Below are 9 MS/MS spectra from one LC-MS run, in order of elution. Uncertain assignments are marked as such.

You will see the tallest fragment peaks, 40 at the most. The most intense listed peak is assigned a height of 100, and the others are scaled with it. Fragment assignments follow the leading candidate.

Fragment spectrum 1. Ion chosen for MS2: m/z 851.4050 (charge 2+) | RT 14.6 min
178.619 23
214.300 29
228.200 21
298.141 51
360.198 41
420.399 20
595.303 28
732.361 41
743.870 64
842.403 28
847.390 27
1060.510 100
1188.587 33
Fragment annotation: 360.198 y(4), 732.361 y(8), 847.390 y(9), 1060.510 y(12), 1188.587 y(13), 842.403 parent-H2O++, 298.141 int. PAE
Assignment: ESPAEKGGVDGVTN(deam)GGAR [0.90]
PTMs: deamidation on N14
Calculated mass: 1700.7966 Da
Bonds covered: 5 of 17
Order taken from the database: E1-E5, G7-V9, G11-N14, G15-R18

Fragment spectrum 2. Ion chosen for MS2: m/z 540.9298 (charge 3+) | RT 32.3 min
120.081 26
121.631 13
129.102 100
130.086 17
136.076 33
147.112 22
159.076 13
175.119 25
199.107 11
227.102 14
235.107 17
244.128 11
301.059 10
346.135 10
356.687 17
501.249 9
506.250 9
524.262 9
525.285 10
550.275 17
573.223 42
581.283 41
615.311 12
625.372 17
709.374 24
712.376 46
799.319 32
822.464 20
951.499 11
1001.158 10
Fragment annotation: 175.119 y(1), 524.262 y(3), 581.283 y(4), 709.374 y(5), 822.464 y(6), 951.499 y(7), 573.223 b(5), 799.319 b(7), 506.250 y(3)-H2O, 159.076 a(2), 120.081 immonium F
Assignment: DADRDPELKGW(ox)FR [0.75]

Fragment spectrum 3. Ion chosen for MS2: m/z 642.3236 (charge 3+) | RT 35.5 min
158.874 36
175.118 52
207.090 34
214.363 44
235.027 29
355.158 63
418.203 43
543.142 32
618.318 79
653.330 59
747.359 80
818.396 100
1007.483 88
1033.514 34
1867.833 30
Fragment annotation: 175.118 y(1), 418.203 y(3), 618.318 y(5), 747.359 y(6), 818.396 y(7), 653.330 b(6), 1007.483 b(10), 355.158 int. PAAD
Assignment: EARQPAPAADVAESLQDR picked at isotope +1 [0.90]
PTMs: none
Calculated mass: 1922.9446 Da
Bonds covered: 7 of 17
Order taken from the database: E1-A6, P7-D10, S14-L15, Q16-D17

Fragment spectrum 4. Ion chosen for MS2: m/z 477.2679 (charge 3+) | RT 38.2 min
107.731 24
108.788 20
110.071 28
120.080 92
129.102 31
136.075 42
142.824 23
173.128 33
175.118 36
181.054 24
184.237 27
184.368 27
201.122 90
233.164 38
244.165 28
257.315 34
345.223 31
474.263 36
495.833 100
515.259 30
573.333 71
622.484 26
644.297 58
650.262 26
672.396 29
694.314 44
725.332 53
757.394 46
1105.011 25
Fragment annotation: 175.118 y(1), 345.223 y(3), 474.263 y(4), 573.333 y(5), 672.396 y(6), 515.259 b(5), 644.297 b(6)
Assignment: RATGEELVVEGLR picked at isotope +1 [0.99]
PTMs: none
Calculated mass: 1427.7732 Da
Bonds covered: 7 of 12
Order taken from the database: R1-E5, G11-L12

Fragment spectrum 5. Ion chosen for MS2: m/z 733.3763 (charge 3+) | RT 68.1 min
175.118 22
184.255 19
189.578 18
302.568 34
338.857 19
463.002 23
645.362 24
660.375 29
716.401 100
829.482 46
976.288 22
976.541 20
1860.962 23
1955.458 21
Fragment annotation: 175.118 y(1), 645.362 y(6), 716.401 y(7), 829.482 y(8), 976.541 y(9)
Assignment: SVQAQYNTDVNFIASQAIAR picked at isotope +2 [0.90]
PTMs: none
Calculated mass: 2195.0971 Da
Bonds covered: 5 of 19
Order taken from the database: S1-N11, S15-A19

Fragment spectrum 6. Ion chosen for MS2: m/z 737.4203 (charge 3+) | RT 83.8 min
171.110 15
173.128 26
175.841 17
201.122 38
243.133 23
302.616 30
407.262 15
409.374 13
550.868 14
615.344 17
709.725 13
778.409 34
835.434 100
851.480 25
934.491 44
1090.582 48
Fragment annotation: 615.344 y(5), 778.409 y(6), 835.434 y(7), 934.491 y(8), 1090.582 y(10), 201.122 b(2), 851.480 b(8), 173.128 a(2), 171.110 int. VA, 243.133 int. IE, 407.262 int. PPLV
Assignment: TVIETPPLVAVGVVGYIETPR [0.90]
PTMs: none
Calculated mass: 2209.2358 Da
Bonds covered: 7 of 20
Order taken from the database: T1-V2, I3-L8, V9-V11, G12-V13, I17-R21

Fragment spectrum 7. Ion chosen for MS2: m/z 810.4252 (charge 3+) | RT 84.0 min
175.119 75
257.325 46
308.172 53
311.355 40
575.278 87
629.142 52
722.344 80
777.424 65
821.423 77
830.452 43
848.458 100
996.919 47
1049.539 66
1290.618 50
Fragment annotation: 175.119 y(1), 575.278 y(5), 722.344 y(6), 821.423 y(7), 1049.539 y(9), 308.172 b(3), 777.424 b(8), 848.458 b(9), 830.452 b(9)-H2O
Assignment: GHLLADAVAIIGTM(ox)DLVFGEVDR picked at isotope +1 [0.90]
PTMs: oxidation on M14
Calculated mass: 2427.2468 Da
Bonds covered: 8 of 22
Order taken from the database: G1-L3, L4-V8, I10-M14, D15-L16, G19-D22

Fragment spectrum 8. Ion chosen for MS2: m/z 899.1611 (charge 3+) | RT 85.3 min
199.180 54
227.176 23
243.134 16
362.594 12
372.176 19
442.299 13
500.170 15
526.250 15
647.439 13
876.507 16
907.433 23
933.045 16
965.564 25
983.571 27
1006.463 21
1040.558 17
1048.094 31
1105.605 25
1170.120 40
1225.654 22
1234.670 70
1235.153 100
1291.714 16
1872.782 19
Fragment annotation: 965.564 y(8), 876.507 y(14)++, 933.045 y(15)++, 983.571 y(16)++, 1048.094 y(17)++, 1105.605 y(18)++, 1170.120 y(19)++, 227.176 b(2), 1225.654 y(20)-H2O++, 199.180 a(2), 243.134 int. LE, 372.176 int. LEE
Assignment: LLEEDETLEQFLRLPPEQILLR picked at isotope +1 [0.90]
PTMs: none
Calculated mass: 2693.4640 Da
Bonds covered: 8 of 21
Order taken from the database: E9-L14, P15-R22

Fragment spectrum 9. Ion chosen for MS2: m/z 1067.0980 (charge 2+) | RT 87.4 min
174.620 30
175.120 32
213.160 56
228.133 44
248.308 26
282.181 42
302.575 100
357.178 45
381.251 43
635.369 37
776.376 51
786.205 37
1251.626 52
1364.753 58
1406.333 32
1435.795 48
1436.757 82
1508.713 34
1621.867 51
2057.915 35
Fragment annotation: 635.369 y(5), 1251.626 y(11), 1364.753 y(12), 1435.795 y(13), 213.160 b(2), 282.181 b(3)-H2O, 381.251 b(4)-H2O
Assignment: LVSVINAALTASEVEFLDLK picked at isotope +1 [0.90]
PTMs: none
Calculated mass: 2131.1776 Da
Bonds covered: 5 of 19
Order taken from the database: L1-V2, S3-A7, T10-E15, F16-K20

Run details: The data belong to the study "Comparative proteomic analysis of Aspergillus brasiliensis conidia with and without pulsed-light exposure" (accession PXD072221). The sample is from Aspergillus brasiliensis CBS 101740. enzyme=trypsin. Run on Q Exactive HF.